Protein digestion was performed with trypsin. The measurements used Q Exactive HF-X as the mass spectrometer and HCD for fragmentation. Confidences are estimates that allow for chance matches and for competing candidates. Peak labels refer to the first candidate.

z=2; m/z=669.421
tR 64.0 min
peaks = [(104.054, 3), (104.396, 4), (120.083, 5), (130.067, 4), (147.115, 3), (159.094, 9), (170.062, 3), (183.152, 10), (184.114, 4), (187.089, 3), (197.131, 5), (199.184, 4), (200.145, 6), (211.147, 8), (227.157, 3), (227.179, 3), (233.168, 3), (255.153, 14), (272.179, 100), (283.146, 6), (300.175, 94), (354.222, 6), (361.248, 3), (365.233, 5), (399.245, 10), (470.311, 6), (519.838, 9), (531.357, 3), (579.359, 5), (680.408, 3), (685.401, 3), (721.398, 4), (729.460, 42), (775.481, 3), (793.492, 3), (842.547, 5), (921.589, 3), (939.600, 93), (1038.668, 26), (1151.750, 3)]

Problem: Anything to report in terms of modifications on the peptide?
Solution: Nope.

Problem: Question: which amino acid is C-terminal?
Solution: It is lysine (K).

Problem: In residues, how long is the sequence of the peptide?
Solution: Its length is 12 residues.

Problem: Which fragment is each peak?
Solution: 147.115 = y1 +K | 361.248 = y3 +TL | 531.357 = y5 +GL | 729.460 = y7 +PT | 365.233 = y7²⁺ | 842.547 = y8 +L | 939.600 = y9 +P | 1038.668 = y10 +V | 519.838 = y10²⁺ | 1151.750 = y11 +I | 300.175 = b2 +WI | 399.245 = b3 +V | 921.589 = y9-H2O | 272.179 = a2 | 183.152 = int(PL-CO) | 197.131 = int(VP) | 211.147 = int(PL) | 579.359 = int(PLPTGL) | 159.094 = W immonium

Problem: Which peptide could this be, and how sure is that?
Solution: WIVPLPTGLTLK, probability 0.99

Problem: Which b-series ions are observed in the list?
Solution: b2 and b3.

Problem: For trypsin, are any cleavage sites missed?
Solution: No missed sites.

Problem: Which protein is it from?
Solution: Oxidoreductase (CKN69_06780, A0A7Z8CYF0, Carnobacterium divergens), residues 118 to 129; the same sequence is also encoded elsewhere (other genes: 1).